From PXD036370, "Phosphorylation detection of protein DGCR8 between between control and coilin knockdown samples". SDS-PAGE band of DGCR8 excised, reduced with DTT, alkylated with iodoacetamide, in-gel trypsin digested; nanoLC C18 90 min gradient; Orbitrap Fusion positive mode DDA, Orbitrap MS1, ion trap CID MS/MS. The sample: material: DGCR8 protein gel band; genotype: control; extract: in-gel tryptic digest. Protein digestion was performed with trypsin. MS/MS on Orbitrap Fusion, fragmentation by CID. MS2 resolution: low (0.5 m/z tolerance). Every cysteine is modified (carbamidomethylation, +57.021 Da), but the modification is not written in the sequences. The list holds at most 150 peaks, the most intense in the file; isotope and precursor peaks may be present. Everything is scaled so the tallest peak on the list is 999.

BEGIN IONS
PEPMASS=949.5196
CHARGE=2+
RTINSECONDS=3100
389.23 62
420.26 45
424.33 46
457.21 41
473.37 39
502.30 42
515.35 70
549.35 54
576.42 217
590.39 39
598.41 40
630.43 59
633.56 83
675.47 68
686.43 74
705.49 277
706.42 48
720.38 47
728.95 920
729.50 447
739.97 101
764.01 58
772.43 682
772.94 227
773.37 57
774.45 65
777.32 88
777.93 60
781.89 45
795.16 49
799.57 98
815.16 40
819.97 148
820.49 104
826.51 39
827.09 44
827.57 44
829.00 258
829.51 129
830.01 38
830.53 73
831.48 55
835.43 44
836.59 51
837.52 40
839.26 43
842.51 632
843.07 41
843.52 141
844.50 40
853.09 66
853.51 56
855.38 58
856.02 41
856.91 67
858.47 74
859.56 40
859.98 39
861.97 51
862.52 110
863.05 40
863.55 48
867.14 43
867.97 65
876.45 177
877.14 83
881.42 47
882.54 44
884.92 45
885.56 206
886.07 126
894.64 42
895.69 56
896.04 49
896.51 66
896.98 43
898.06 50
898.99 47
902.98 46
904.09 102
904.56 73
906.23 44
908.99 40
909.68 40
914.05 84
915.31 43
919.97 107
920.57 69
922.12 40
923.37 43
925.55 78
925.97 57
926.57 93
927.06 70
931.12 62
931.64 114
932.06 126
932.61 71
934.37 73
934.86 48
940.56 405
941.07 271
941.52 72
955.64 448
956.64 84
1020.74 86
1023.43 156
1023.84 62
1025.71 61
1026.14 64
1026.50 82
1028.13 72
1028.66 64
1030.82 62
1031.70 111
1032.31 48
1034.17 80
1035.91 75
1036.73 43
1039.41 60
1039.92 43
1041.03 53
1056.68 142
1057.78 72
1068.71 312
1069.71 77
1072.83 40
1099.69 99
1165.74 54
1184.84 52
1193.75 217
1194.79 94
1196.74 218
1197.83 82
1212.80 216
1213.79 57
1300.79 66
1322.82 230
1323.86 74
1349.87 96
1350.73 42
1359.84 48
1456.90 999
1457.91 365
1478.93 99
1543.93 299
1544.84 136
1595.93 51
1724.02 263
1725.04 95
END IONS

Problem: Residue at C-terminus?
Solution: Arginine, R.

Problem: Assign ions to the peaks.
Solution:
424.33  b5-H2O
576.42  y4
705.49  y5
706.42  y5 iso1
728.95  y11²⁺
772.43  y12²⁺
829.00  y13²⁺
842.51  y6
862.52  b15²⁺
885.56  y14²⁺
914.05  y15²⁺
925.55  b9-H2O
926.57  b9-NH3
940.56  precursor-H2O²⁺
955.64  y7
956.64  y7 iso1
1056.68  b10
1057.78  b10 iso1
1068.71  y8
1069.71  y8 iso1
1165.74  a11
1193.75  b11
1194.79  b11 iso1
1196.74  y9
1197.83  y9 iso1
1322.82  b12
1323.86  b12 iso1
1359.84  y10
1456.90  y11
1457.91  y11 iso1
1543.93  y12
1544.84  y12 iso1
1595.93  b14
1724.02  b15
1725.04  b15 iso1

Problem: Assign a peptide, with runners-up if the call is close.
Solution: AGLLSPYQILHECLKR, near certain

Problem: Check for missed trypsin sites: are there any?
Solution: Yes, 1; the enzyme did not cut after K15.

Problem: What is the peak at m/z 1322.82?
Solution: The annotation at m/z 1322.82 is b12, which stands for the first 12 residues (AGLLSPYQILHE), charge 1+.